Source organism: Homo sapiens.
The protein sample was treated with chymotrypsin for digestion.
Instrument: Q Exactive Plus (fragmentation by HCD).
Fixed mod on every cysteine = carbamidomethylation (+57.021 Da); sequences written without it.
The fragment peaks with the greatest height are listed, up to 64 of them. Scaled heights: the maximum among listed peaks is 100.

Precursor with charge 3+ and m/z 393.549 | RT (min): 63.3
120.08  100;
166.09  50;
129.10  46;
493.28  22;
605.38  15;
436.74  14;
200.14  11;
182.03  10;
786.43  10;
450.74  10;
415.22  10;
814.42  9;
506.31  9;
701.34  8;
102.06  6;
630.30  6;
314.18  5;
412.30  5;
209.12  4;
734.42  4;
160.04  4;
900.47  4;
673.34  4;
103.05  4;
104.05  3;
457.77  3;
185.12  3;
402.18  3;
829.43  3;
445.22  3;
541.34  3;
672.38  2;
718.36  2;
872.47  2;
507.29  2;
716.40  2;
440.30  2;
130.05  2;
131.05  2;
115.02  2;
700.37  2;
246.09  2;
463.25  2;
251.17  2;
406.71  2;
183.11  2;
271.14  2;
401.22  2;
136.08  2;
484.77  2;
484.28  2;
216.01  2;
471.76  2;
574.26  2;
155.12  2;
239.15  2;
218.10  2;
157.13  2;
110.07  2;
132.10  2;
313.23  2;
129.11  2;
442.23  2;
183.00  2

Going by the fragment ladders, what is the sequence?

From precursor m/z 393.549 and charge 3+, the neutral mass comes to 1177.625 Da.

y series, read from the C-terminus, starting from water plus a proton (19.018):
y1 166.09: +147.07 = F
y 506.31: +340.22 = a gap of unknown composition
y 605.38: +99.07 = V
y 734.42: +129.04 = E
From the final y ion to the whole peptide (MH+): 444.21 = a gap of unknown composition

b series, N-terminal residue first, counted from a proton (1.007):
b2 200.14: +199.13 = possibly A + K
b3 314.18: +114.04 = N
b4 445.22: +131.04 = M
b5 574.26: +129.04 = E
b7 829.43: +255.17 = possibly R + V
b8 900.47: +71.04 = A
Final b -> MH+ less water: 260.15 = possibly F + L/I

b 829.43 plus y 506.31 differs from the neutral mass plus two protons by 156.10 = R
b 900.47 plus y 166.09 differs from the neutral mass plus two protons by 113.08 = L/I

What the steps support is [199.13]NMEVRALF; they leave the rest open. I and L are not distinguished.

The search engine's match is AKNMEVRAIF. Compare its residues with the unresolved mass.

AK weighs 199.132, for the gap of 199.13.
Calculated mass 1177.628 Da; observed 1177.625 Da.

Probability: 0.98
Fragment matches: 166.09 y1; 506.31 y4; 605.38 y5; 734.42 y6; 200.14 b2; 314.18 b3; 445.22 b4; 574.26 b5; 829.43 b7; 415.22 b7 2+; 900.47 b8; 450.74 b8 2+; 716.40 y6-H2O; 183.11 b2-NH3; 406.71 b7-NH3 2+; 442.23 b8-NH3 2+; 218.10 int. NM-CO; 246.09 int. NM; 440.30 int. VRAI; 102.06 Imm-E; 104.05 Imm-M; 120.08 Imm-F; 129.11 Imm-R